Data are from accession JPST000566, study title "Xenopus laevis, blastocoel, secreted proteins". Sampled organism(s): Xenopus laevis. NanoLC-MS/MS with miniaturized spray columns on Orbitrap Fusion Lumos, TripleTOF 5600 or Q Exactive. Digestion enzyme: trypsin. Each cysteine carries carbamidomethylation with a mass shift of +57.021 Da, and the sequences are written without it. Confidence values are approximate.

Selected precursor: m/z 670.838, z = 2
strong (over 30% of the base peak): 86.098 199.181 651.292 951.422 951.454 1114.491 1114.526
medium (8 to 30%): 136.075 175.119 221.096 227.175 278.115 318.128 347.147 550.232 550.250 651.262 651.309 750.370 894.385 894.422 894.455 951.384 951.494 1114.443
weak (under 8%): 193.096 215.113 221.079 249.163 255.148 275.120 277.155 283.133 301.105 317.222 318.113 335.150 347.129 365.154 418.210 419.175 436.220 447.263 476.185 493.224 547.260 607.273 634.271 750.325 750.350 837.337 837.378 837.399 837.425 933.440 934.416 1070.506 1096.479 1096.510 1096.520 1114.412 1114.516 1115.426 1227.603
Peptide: IIYGGSVTGGTCR
Certainty: high, 99%
Calculated monoisotopic mass: 1339.6554 Da
Matched intensity: 59%
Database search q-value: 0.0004
Organism: Xenopus laevis
Ions assigned: 86.098 -> immonium L/I; 136.075 -> immonium Y; 175.119 -> y1; 193.096 -> YG-28 internal; 199.181 -> a2; 221.096 -> YG internal; 227.175 -> b2; 249.163 -> IY-28 internal; 277.155 -> IY internal; 278.115 -> YGG internal; 318.128 -> y2-17; 335.150 -> y2; 419.175 -> y3-17; 447.263 -> b4; 476.185 -> y4-17; 493.224 -> y4; 550.232 -> y5; 634.271 -> y6-17; 651.292 -> y6; 750.350 -> y7; 837.399 -> y8; 894.422 -> y9; 933.440 -> y10-18; 934.416 -> y10-17; 951.422 -> y10; 1096.479 -> y11-18; 1114.491 -> y11; 1227.603 -> y12